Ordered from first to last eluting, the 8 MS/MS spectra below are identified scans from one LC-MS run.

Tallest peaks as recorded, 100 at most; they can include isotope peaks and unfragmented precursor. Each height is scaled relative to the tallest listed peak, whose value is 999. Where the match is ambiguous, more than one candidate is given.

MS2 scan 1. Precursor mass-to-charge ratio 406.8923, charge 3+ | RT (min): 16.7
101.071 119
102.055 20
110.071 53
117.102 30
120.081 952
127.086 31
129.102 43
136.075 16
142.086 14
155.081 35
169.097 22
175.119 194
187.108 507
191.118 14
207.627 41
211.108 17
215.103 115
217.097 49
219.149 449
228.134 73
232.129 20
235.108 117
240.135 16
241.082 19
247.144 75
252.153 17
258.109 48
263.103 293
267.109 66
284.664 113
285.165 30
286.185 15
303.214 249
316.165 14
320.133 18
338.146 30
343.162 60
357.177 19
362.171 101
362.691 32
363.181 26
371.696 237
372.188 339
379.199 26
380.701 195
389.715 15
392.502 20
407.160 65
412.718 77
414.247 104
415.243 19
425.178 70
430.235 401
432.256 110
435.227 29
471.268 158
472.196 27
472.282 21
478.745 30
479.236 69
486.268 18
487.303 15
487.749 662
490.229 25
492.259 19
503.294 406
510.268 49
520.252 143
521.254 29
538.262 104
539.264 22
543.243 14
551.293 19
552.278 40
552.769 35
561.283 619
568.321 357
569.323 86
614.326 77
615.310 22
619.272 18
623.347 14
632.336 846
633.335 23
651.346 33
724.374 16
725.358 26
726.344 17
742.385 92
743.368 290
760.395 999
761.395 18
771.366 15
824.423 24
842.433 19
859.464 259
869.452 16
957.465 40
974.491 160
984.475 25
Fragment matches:
ion	m/z
y1	175.12
y4	414.25
y4++	207.63
y5	471.27
y6	568.32
y6++	284.66
b2	267.11
b3	338.15
b4	425.18
b5	538.26
b6	651.35
y6-NH3	551.29
y9-H2O++	432.26
b3-H2O	320.13
b5-H2O	520.25
a5	510.27
a6	623.35
immonium E	102.06
immonium H	110.07
y6++ iso1	285.17
b5-H2O iso1	521.25
b5 iso1	539.26
y6 iso1	569.32
Peptide call: HEASILPGPAAR
Assignment confidence: 90%
Chemical formula: C53H87N17O16
Share of listed intensity explained: 16%
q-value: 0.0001
Measured neutral mass: 1217.655 Da
Likely interfering peptide: VFDVQEAEKR, charge 3, m/z 407.55; its peaks: b2 247.14, y2 303.21, b3 362.17, y4 503.29, y5 632.34, y6 760.40, y7 859.46, y8 974.49

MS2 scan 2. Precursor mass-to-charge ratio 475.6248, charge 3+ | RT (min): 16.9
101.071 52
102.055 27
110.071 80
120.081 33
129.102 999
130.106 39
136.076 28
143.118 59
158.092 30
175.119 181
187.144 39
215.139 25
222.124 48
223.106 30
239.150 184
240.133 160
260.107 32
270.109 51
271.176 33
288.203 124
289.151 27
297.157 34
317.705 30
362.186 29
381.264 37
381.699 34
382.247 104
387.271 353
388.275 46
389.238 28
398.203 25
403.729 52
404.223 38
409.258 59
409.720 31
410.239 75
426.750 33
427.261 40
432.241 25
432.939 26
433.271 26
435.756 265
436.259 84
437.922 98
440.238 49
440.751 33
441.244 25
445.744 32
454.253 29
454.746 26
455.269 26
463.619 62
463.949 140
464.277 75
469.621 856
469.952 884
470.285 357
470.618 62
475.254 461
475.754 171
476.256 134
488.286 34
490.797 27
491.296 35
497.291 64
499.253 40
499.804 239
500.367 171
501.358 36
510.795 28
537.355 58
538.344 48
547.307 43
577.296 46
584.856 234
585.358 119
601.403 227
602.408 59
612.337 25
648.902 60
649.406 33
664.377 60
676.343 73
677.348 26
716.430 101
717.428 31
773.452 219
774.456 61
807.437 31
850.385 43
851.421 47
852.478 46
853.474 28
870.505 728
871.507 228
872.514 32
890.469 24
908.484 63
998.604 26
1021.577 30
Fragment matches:
ion	m/z
y1	175.12
y2	288.20
y3	387.27
y5	601.40
y6	716.43
y7	773.45
y8	870.51
y8++	435.76
y9	998.60
y9++	499.80
y11++	584.86
y12++	648.90
y12+++	432.94
y1-NH3	158.09
y2-NH3	271.18
y8-H2O++	426.75
y9-H2O++	490.80
b2-H2O	239.15
b2-NH3	240.13
b2-H2O++	120.08
b3-NH3	297.16
b4-H2O	409.26
b4-NH3	410.24
b5-H2O	537.36
b6-H2O++	317.71
b8-NH3	807.44
b8-H2O++	403.73
b8-NH3++	404.22
b9-NH3	908.48
b9-H2O++	454.25
b9-NH3++	454.75
b10-NH3	1021.58
b10-H2O++	510.80
a1	101.07
p-H2O+++	469.62
p-NH3+++	469.95
internal TL-CO	187.14
internal TL	215.14
internal PGD	270.11
internal KPGD	398.20
y3 iso1	388.28
y12+++ iso1	433.27
y8++ iso1	436.26
p-NH3+++ iso1	470.29
p-NH3+++ iso2	470.62
y11++ iso1	585.36
y5 iso1	602.41
y12++ iso1	649.41
y6 iso1	717.43
y7 iso1	774.46
y8 iso1	871.51
y8 iso2	872.51
Peptide call: QKGIKPGDTLVLR
Assignment confidence: 99%
Chemical formula: C63H113N19O18
Share of listed intensity explained: 64%
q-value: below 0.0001
Measured neutral mass: 1423.853 Da

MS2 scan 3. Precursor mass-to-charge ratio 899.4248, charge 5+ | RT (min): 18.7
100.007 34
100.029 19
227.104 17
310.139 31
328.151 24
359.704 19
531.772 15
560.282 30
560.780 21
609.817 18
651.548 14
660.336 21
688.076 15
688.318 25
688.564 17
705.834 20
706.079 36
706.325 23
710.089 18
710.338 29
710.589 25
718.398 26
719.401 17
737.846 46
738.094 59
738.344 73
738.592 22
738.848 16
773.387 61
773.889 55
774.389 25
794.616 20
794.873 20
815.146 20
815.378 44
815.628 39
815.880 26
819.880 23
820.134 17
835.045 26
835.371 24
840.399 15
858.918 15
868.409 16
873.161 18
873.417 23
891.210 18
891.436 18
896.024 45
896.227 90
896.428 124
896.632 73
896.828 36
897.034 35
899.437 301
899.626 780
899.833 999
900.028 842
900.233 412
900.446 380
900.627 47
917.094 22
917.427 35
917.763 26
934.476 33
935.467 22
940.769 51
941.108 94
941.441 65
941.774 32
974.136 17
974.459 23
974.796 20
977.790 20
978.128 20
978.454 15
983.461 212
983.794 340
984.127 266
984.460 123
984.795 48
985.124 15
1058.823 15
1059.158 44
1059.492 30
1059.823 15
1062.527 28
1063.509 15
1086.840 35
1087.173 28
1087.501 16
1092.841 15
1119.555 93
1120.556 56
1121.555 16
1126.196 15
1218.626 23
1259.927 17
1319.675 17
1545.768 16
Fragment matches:
ion	m/z
y6	718.40
y6++	359.70
y8	934.48
y10	1062.53
y10++	531.77
y11	1119.56
y11++	560.28
y12	1218.63
y12++	609.82
y13	1319.68
y13++	660.34
y15	1545.77
y15++	773.39
b21+++	835.05
b23+++	917.09
b24+++	940.77
b25+++	983.46
b27+++	1058.82
p-NH3^5	896.02
internal PET-H2O	310.14
internal PET	328.15
y11++ iso1	560.78
y6 iso1	719.40
y15++ iso1	773.89
y15++ iso2	774.39
p-NH3^5 iso1	896.23
p-NH3^5 iso2	896.43
p-NH3^5 iso3	896.63
b23+++ iso1	917.43
b23+++ iso2	917.76
b24+++ iso1	941.11
b24+++ iso2	941.44
b24+++ iso3	941.77
b25+++ iso1	983.79
b25+++ iso2	984.13
b25+++ iso3	984.46
b27+++ iso1	1059.16
b27+++ iso2	1059.49
b27+++ iso3	1059.82
y11 iso1	1120.56
y11 iso2	1121.56
Peptide call: ESFRPNRNAEQQERHEQHGGDVFAQPETVGGASEGPFNKR
Assignment confidence: 90%
Chemical formula: C189H286N64O65
Share of listed intensity explained: 32%
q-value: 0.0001
Measured neutral mass: 4492.088 Da

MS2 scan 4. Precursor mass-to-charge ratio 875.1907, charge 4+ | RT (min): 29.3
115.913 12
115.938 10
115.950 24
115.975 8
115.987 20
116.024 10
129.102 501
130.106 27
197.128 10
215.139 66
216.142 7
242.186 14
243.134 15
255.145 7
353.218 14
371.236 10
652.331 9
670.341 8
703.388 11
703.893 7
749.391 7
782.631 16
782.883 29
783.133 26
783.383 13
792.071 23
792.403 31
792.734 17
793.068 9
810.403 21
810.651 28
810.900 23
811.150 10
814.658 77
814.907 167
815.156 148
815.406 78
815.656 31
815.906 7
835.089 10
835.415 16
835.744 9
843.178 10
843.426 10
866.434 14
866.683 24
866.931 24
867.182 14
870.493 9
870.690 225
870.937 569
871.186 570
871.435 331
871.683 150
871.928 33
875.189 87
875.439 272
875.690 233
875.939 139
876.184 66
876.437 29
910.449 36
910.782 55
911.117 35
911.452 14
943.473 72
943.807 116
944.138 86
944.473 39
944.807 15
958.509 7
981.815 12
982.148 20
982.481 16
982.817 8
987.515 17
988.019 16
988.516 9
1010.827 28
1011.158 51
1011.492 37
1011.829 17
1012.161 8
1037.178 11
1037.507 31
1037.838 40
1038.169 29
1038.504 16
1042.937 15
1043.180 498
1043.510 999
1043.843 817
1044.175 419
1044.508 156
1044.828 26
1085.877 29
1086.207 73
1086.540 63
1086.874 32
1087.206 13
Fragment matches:
ion	m/z
y9	958.51
y12++	703.39
y16++	987.52
y19+++	792.07
y20+++	835.09
y22+++	910.45
y23+++	943.47
y24+++	981.82
y25+++	1010.83
y26+++	1043.18
y26++++	782.63
y27+++	1085.88
y27++++	814.66
b2	243.13
b6	670.34
y2-NH3	255.15
b3-H2O	353.22
b6-H2O	652.33
a2	215.14
p-H2O++++	870.69
p-NH3++++	870.94
p++++	875.19
internal VP	197.13
internal IK	242.19
a2 iso1	216.14
y12++ iso1	703.89
y26++++ iso1	782.88
y26++++ iso2	783.13
y26++++ iso3	783.38
y19+++ iso1	792.40
y19+++ iso2	792.73
y19+++ iso3	793.07
y27++++ iso1	814.91
y27++++ iso2	815.16
y27++++ iso3	815.41
p-NH3++++ iso1	871.19
p-NH3++++ iso2	871.44
p-NH3++++ iso3	871.68
p++++ iso1	875.44
p++++ iso2	875.69
p++++ iso3	875.94
y22+++ iso1	910.78
y22+++ iso2	911.12
y22+++ iso3	911.45
y23+++ iso1	943.81
y23+++ iso2	944.14
y23+++ iso3	944.47
y24+++ iso1	982.15
y24+++ iso2	982.48
y24+++ iso3	982.82
y16++ iso1	988.02
y16++ iso2	988.52
y25+++ iso1	1011.16
y25+++ iso2	1011.49
y25+++ iso3	1011.83
y26+++ iso1	1043.51
y26+++ iso2	1043.84
y26+++ iso3	1044.18
y27+++ iso1	1086.21
y27+++ iso2	1086.54
y27+++ iso3	1086.87
Peptide call: EIKPSDVPEEERDYYLERKYPSFGNLAPR
Assignment confidence: 90%
Chemical formula: C157H237N41O50
Share of listed intensity explained: 84%
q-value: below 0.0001
Measured neutral mass: 3496.734 Da

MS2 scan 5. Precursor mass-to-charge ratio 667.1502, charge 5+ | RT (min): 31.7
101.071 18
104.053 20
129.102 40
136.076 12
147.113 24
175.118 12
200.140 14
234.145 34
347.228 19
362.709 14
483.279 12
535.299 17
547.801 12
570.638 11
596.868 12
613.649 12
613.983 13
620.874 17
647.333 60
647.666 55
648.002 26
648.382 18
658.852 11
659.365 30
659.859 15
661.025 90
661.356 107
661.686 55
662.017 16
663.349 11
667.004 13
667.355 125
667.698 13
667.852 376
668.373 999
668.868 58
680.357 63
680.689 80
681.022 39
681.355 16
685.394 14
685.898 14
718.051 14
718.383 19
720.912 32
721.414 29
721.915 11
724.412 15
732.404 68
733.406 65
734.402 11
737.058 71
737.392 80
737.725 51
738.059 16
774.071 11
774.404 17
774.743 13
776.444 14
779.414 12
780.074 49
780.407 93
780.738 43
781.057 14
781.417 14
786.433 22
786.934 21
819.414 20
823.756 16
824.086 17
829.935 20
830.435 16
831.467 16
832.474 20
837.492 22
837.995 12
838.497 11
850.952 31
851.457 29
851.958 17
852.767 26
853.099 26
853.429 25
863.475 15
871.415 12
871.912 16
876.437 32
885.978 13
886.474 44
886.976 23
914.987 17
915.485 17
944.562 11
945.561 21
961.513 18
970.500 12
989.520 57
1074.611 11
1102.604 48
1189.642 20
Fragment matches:
ion	m/z
y1	175.12
y9++	596.87
y14+++	570.64
y15+++	613.65
y16++	970.50
y17+++	680.36
y18+++	718.05
y19+++	737.06
y20+++	780.07
y21+++	823.76
y22+++	852.77
b5	535.30
b6	648.38
b7	776.44
b8	863.48
b12++	647.33
immonium Q	101.07
immonium M	104.05
immonium Y	136.08
y15+++ iso1	613.98
y17+++ iso1	680.69
y17+++ iso2	681.02
y17+++ iso3	681.36
y18+++ iso1	718.38
y19+++ iso1	737.39
y19+++ iso2	737.73
y19+++ iso3	738.06
y20+++ iso1	780.41
y20+++ iso2	780.74
y21+++ iso1	824.09
y22+++ iso1	853.10
y22+++ iso2	853.43
Peptide call: LVHNALQSMEGIVTESEEGDSRYKRITIR
Assignment confidence: 99%
Chemical formula: C141H235N43O48S
Share of listed intensity explained: 24%
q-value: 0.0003
Measured neutral mass: 3330.715 Da

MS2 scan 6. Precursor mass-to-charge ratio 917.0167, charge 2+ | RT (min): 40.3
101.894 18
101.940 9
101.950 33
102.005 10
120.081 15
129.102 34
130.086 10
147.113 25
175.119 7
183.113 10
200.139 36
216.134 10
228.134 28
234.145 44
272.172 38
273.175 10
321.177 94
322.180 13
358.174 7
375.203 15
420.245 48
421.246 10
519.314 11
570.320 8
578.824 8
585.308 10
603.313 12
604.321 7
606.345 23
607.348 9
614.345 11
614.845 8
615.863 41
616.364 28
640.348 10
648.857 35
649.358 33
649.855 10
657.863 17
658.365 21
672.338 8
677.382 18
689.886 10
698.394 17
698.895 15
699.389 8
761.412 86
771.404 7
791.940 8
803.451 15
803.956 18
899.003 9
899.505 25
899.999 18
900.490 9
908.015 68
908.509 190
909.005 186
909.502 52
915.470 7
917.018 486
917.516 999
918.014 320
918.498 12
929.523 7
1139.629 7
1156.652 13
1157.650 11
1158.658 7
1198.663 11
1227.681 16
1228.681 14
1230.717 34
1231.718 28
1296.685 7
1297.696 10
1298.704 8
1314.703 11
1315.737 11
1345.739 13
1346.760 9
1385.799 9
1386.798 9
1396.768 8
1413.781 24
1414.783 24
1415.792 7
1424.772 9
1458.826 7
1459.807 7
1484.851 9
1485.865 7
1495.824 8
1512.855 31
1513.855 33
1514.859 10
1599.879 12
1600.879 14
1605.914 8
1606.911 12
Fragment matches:
ion	m/z
y1	147.11
y2	234.15
y3	321.18
y4	420.25
y5	519.31
y6	606.35
y7	677.38
y12	1230.72
y12++	615.86
y13	1345.74
y14	1458.83
y15	1605.91
y15++	803.45
b2	228.13
b3	375.20
b5	603.31
b8	929.52
b10	1156.65
b10++	578.82
b11	1227.68
b11++	614.35
b12	1314.70
b12++	657.86
b13	1413.78
b14	1512.86
b15	1599.88
y1-H2O	129.10
y1-NH3	130.09
y2-H2O	216.13
b3-NH3	358.17
b5-H2O	585.31
b10-NH3	1139.63
b10-NH3++	570.32
b12-NH3	1297.70
b12-H2O++	648.86
b13-NH3	1396.77
b13-H2O++	698.39
b14-NH3	1495.82
b15-NH3++	791.94
a2	200.14
a13	1385.80
a14	1484.85
p-H2O++	908.02
p-NH3++	908.51
p++	917.02
immonium F	120.08
y3 iso1	322.18
y4 iso1	421.25
b5 iso1	604.32
y6 iso1	607.35
b11++ iso1	614.85
y12++ iso1	616.36
b12-H2O++ iso1	649.36
b12-H2O++ iso2	649.86
b12++ iso1	658.37
b13-H2O++ iso1	698.90
y15++ iso1	803.96
p-NH3++ iso1	909.01
p-NH3++ iso2	909.50
p++ iso1	917.52
p++ iso2	918.01
b10 iso1	1157.65
b10 iso2	1158.66
b11 iso1	1228.68
y12 iso1	1231.72
b12-NH3 iso1	1298.70
a13 iso1	1386.80
b13 iso1	1414.78
b13 iso2	1415.79
a14 iso1	1485.87
b14 iso1	1513.86
b14 iso2	1514.86
b15 iso1	1600.88
y15 iso1	1606.91
Peptide call: QVFLDGLRQVASVVSSK
Assignment confidence: 99%
Chemical formula: C81H137N23O25
Share of listed intensity explained: 90%
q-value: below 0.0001
Measured neutral mass: 1832.019 Da

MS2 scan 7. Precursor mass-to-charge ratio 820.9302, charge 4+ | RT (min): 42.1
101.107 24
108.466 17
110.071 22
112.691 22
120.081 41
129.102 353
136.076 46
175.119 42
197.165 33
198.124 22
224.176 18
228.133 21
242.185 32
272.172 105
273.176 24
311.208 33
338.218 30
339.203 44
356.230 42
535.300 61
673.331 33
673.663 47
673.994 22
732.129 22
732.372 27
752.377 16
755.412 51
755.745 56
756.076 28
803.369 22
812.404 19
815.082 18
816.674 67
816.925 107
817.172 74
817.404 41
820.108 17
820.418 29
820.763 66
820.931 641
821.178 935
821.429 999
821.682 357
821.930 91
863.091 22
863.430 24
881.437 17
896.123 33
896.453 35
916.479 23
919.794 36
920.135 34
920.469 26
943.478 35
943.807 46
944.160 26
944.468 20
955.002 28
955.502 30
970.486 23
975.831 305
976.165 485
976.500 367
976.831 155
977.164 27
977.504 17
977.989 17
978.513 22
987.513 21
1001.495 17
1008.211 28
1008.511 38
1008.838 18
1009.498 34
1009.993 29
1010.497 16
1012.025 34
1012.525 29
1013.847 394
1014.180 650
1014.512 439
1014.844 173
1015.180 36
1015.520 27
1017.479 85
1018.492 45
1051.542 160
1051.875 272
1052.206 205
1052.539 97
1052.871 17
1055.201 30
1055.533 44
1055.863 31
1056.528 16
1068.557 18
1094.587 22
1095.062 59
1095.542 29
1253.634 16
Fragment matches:
ion	m/z
y1	175.12
y4	535.30
y8	1017.48
y13++	817.40
y16++	1009.50
y16+++	673.33
y21+++	863.09
y22+++	896.12
y23+++	919.79
y24+++	943.48
y25+++	975.83
y25++++	732.13
y26+++	1013.85
y27+++	1051.54
b2	242.19
b3	356.23
b20+++	755.41
b2-H2O	224.18
b3-H2O	338.22
b3-NH3	339.20
a1	101.11
p-NH3++++	816.67
p++++	820.93
internal IN	228.13
immonium F	120.08
immonium Y	136.08
y16+++ iso1	673.66
y16+++ iso2	673.99
b20+++ iso1	755.75
b20+++ iso2	756.08
p-NH3++++ iso1	816.93
p-NH3++++ iso2	817.17
p++++ iso1	821.18
p++++ iso2	821.43
p++++ iso3	821.68
y21+++ iso1	863.43
y22+++ iso1	896.45
y23+++ iso1	920.14
y23+++ iso2	920.47
y24+++ iso1	943.81
y25+++ iso1	976.17
y25+++ iso2	976.50
y25+++ iso3	976.83
y16++ iso1	1009.99
y16++ iso2	1010.50
y26+++ iso1	1014.18
y26+++ iso2	1014.51
y26+++ iso3	1014.84
y27+++ iso1	1051.88
y27+++ iso2	1052.21
y27+++ iso3	1052.54
Peptide call: KINPAAVEVLLDNNRRMTLDFYGDNVFR
Assignment confidence: 99%
Chemical formula: C145H230N42O43S
Share of listed intensity explained: 82%
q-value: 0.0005
Measured neutral mass: 3279.692 Da

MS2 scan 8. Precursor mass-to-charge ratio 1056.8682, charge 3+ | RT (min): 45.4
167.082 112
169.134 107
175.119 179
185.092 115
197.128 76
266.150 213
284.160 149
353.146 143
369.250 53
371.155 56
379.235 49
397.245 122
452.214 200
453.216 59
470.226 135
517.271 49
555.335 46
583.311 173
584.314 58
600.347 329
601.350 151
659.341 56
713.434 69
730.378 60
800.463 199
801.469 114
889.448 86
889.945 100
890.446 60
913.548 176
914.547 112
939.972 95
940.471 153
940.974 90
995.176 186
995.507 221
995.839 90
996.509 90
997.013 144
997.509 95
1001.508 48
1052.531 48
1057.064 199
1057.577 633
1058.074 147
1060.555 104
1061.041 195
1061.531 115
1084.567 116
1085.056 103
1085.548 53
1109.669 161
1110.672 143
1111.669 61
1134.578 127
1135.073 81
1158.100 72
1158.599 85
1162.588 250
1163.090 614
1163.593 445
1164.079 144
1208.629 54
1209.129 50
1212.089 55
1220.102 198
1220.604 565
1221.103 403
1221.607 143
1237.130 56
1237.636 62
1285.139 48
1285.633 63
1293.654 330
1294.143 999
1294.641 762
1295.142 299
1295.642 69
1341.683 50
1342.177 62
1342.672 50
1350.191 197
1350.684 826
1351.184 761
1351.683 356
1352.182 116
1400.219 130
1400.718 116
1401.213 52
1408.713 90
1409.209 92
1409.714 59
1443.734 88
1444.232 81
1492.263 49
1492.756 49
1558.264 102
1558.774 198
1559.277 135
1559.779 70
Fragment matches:
ion	m/z
y1	175.12
y4	517.27
y15++	889.45
y16++	939.97
y18++	1060.56
y20++	1162.59
y21++	1220.10
y22++	1293.65
y23++	1350.19
b4	371.16
b5	470.23
b6	583.31
b7	730.38
y22-NH3++	1285.14
y23-NH3++	1341.68
b4-H2O	353.15
b5-H2O	452.21
internal PSV-H2O	266.15
internal PSV	284.16
internal PSVL	397.25
internal PSVLFD	659.34
b5-H2O iso1	453.22
b6 iso1	584.31
y15++ iso1	889.95
y15++ iso2	890.45
y16++ iso1	940.47
y16++ iso2	940.97
y20++ iso1	1163.09
y20++ iso2	1163.59
y21++ iso1	1220.60
y21++ iso2	1221.10
y21++ iso3	1221.61
y22-NH3++ iso1	1285.63
y23-NH3++ iso1	1342.18
y23-NH3++ iso2	1342.67
Peptide call: ADPSVLFDGFQLTGLNNVSYREVEQVDR
Assignment confidence: 90%
Chemical formula: C139H214N38O47
Share of listed intensity explained: 35%
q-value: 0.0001
Measured neutral mass: 3167.583 Da
Likely interfering peptide: AWAGERPVSILTDDETVRGIFTGIDDQGNPVLSLPAGTVR, charge 4, m/z 1056.55; its peaks: y6 600.35, y7 713.43, y8 800.46, y9 913.55, y11 1109.67

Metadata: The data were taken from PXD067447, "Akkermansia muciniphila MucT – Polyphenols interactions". The sample is from Akkermansia muciniphila ATCC BAA-835. The sample: strain: MucT (ATCC BAA-835); material: cells; medium: basal medium; treatment: vehicle control; time: 12 h. Digest: trypsin. Tandem mass spectra were obtained on Orbitrap Exploris 480 by means of HCD fragmentation.